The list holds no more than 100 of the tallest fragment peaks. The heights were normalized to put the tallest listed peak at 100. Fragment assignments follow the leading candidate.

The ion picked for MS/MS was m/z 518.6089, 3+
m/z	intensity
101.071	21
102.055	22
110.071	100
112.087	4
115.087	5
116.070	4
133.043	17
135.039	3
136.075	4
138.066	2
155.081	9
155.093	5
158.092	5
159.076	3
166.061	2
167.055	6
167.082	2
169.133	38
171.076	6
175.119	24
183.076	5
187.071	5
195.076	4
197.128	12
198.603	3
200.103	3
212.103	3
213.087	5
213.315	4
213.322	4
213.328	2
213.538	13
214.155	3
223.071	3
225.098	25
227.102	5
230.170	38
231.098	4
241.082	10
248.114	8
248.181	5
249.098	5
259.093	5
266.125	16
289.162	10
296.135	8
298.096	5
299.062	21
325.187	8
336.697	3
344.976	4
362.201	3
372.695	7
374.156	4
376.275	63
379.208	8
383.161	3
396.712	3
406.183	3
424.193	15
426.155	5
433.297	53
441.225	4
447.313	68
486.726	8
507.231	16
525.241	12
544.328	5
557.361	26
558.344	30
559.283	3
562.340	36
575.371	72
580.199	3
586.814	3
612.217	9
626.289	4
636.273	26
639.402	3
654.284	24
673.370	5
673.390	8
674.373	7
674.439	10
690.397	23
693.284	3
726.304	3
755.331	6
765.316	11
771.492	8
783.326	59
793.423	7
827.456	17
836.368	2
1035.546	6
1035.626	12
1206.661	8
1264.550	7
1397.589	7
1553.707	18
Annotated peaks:
| m/z | ion |
|---|---|
| 376.275 | y1 |
| 447.313 | y2 |
| 575.371 | y3 |
| 674.439 | y4 |
| 771.492 | y5 |
| 225.098 | b2 |
| 296.135 | b3 |
| 424.193 | b4 |
| 525.241 | b5 |
| 654.284 | b6 |
| 783.326 | b7 |
| 557.361 | y3-18 |
| 558.344 | y3-17 |
| 406.183 | b4-18 |
| 507.231 | b5-18 |
| 636.273 | b6-18 |
| 765.316 | b7-18 |
| 383.161 | b7-18^2 |
| 626.289 | a6 |
| 755.331 | a7 |
| 159.076 | int(SA) |
| 169.133 | int(PV-28) |
| 197.128 | int(PV) |
| 200.103 | int(AQ) |
| 213.087 | int(TE-18) |
| 227.102 | int(EP) |
| 231.098 | int(TE) |
| 241.082 | int(EE-18) |
| 259.093 | int(EE) |
| 325.187 | int(PVQ) |
| 101.071 | immonium Q |
| 102.055 | immonium E |
| 110.071 | immonium H |
| 230.170 | intact tag |
Sequences that fit:
  HSAQTEEPVQAK(tmt) | 99%
Theoretical neutral mass: 1552.8048 Da; Explained intensity: 60%; Bonds covered: 10 of 11; Organism: Homo sapiens; Neutral mass: 1552.805 Da; Residues whose order the peaks leave open: H1-S2

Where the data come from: This one is from Homo sapiens. Sample conditions: material: esophageal biopsy; multiplexed: Barrett's esophagus, paired adjacent normal and non-Barrett's control biopsies. Cleaved with trypsin. Data were collected on Q Exactive HF-X. Multiply charged fragments may be listed at their singly charged m/z, since the data were charge-deconvoluted.